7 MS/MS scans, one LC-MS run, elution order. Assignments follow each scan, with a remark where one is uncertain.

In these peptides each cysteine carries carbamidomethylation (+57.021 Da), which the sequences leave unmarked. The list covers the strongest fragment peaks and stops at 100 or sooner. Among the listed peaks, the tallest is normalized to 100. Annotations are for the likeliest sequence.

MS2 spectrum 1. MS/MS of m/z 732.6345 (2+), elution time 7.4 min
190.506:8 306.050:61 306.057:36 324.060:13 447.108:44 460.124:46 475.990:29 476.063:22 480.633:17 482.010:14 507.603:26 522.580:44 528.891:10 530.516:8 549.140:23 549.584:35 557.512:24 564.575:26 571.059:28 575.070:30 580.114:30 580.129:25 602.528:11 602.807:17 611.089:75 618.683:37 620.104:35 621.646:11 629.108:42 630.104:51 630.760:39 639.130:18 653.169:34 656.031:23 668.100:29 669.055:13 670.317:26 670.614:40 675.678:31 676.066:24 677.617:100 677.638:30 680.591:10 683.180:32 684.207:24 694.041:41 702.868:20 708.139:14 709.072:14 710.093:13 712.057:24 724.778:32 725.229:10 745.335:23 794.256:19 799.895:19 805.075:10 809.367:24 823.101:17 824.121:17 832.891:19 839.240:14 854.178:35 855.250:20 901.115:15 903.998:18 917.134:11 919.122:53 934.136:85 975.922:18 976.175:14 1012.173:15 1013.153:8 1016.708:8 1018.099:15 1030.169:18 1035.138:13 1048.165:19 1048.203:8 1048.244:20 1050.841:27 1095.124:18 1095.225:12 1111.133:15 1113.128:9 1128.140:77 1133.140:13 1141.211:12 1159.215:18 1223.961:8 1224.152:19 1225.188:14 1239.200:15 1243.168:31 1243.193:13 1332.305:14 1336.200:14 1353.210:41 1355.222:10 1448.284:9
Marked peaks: no ion series assigned
Sequence: not identified

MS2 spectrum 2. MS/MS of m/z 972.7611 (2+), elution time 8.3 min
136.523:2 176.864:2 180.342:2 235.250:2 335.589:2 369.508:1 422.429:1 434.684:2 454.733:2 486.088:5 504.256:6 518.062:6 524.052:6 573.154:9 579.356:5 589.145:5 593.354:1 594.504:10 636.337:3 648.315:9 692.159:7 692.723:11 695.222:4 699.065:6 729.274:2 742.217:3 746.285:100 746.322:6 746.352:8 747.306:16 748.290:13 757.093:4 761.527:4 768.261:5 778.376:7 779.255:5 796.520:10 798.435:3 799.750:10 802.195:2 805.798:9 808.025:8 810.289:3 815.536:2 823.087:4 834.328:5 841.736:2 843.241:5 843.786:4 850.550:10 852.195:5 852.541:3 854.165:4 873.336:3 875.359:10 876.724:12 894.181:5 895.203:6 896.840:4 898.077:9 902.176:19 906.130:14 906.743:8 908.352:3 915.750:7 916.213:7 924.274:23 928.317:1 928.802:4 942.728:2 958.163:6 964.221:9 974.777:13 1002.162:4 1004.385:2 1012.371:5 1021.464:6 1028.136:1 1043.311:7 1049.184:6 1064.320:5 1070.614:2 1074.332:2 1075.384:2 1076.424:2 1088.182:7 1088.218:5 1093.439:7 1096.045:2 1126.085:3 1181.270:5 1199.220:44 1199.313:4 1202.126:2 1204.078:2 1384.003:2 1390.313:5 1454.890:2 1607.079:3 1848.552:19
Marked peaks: no ion series assigned
Sequence: no peptide assigned

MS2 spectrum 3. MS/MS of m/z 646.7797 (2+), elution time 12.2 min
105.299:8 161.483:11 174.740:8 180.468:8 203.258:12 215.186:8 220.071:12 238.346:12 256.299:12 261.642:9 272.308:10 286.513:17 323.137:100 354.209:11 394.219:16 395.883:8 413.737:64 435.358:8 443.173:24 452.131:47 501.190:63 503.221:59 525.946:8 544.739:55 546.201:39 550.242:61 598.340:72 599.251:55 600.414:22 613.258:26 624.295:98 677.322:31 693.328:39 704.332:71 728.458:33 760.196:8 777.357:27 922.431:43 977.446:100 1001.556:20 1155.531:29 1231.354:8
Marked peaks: y7 = 777.36; y9 = 977.45; y10-H2O 2+ = 544.74
Sequence: EGEEATAEAEEK, toss-up

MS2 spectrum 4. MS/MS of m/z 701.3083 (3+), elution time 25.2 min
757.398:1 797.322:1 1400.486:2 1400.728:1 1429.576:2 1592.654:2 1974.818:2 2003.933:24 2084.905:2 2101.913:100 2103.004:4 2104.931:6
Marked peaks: no ion series assigned
Sequence: unknown

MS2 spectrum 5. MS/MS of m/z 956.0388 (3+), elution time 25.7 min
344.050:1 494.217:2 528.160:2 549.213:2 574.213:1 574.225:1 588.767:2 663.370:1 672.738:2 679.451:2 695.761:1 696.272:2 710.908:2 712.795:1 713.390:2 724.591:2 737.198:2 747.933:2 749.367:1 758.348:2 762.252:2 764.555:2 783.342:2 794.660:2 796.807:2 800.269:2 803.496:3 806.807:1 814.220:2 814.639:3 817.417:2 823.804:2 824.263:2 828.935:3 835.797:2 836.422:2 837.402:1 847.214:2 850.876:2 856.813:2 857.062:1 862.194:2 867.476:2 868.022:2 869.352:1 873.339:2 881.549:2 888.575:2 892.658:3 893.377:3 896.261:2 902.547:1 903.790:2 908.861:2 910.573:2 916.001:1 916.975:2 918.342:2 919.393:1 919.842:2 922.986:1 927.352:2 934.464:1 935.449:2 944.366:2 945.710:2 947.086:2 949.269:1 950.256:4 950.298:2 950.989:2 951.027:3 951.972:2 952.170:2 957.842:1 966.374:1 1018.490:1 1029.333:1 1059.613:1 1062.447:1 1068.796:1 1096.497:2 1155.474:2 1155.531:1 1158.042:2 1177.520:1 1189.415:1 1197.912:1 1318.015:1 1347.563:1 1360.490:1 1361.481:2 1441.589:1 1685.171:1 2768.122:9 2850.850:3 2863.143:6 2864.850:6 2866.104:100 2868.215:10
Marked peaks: y7 = 749.37; y16 2+ = 908.86; y17 2+ = 966.37; y23 3+ = 868.02; b4 = 549.21; b10 2+ = 574.23; b12 2+ = 695.76; b14 2+ = 796.81; b24 2+ = 1360.49; y11-H3PO4 2+ = 588.77; b8-NH3 = 918.34; b11-H3PO4 = 1177.52; p = 2866.10
Sequence: S[+79.9663]PQRAEADDPQDMACT[+79.9663]PSGDSLETK, likely / S[+79.9663]PQRAEADDPQDMACTPS[+79.9663]GDSLETK, long shot
These differ only in where the modification sits.

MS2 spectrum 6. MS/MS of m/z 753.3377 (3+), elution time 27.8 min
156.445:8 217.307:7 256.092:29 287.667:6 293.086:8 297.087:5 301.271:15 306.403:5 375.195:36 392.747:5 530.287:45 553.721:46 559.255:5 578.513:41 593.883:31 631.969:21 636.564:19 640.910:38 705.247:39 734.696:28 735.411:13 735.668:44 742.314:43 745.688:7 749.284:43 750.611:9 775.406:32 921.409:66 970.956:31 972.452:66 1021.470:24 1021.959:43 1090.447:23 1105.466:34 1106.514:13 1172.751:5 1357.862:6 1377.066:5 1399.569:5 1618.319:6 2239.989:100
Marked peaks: y3 = 375.20; y7 = 775.41; y9 = 1105.47; y16 2+ = 921.41; y17 2+ = 970.96; y18 2+ = 1021.47; b5 = 530.29; b13 2+ = 742.31; y12-H2O = 1399.57
Sequence: DTTVISHSPNTSY[+79.9663]DTALEAR, very likely

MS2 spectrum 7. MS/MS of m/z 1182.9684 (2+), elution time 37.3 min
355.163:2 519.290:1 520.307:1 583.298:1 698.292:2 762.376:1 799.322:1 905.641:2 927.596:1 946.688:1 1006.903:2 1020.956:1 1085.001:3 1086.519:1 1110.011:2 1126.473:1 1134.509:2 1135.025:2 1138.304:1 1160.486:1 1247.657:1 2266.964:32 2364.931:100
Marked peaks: y4 = 519.29; y7 = 762.38; b3 = 355.16; b6 = 698.29; b7 = 799.32; y18-H3PO4 2+ = 1020.96; b10-H2O = 1160.49; p = 2364.93
Sequence: [-17.0265]-QDKPMDTS[+79.9663]VLS[+79.9663]EEGGEPFQK, very likely

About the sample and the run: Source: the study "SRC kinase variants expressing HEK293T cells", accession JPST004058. The sample was sourced from Homo sapiens. Recorded for this sample: strain: HEK293T; material: cell lysate; extract: TiO2 phosphopeptide enrichment. The peptides come from proteins digested with trypsin.